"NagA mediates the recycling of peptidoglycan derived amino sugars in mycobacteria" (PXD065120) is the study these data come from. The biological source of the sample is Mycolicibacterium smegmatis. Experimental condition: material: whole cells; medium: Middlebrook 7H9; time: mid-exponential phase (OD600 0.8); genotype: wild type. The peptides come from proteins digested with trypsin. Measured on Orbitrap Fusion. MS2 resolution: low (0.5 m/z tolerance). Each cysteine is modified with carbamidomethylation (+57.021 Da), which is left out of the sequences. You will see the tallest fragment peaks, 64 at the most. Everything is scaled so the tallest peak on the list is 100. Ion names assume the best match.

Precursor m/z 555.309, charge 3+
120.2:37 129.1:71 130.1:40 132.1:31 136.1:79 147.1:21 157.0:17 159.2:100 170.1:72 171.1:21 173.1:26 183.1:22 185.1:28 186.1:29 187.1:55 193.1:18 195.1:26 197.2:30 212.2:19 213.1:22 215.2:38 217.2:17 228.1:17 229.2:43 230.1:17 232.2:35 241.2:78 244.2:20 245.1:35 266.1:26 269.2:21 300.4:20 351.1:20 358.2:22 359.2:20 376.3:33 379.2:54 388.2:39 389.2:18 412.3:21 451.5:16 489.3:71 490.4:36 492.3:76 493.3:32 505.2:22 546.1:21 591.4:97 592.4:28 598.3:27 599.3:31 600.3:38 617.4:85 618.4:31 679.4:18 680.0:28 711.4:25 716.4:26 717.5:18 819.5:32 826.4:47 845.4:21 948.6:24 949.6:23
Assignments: 232.2 = y(2); 388.2 = y(4); 489.3 = y(5); 617.4 = y(6); 716.4 = y(7); 845.4 = y(8); 195.1 = b(2); 266.1 = b(3); 379.2 = b(4); 492.3 = b(5); 591.4 = b(6); 819.5 = b(8); 948.6 = b(9); 493.3 = b(5) iso1; 592.4 = b(6) iso1; 618.4 = y(6) iso1
Interpretation: HGALLVLDEVQTGVGR (confident)
Modified residues: none
Chemical formula: C72H122N22O23
Explained intensity: 32%
Backbone bonds with an ion: 11 of 15
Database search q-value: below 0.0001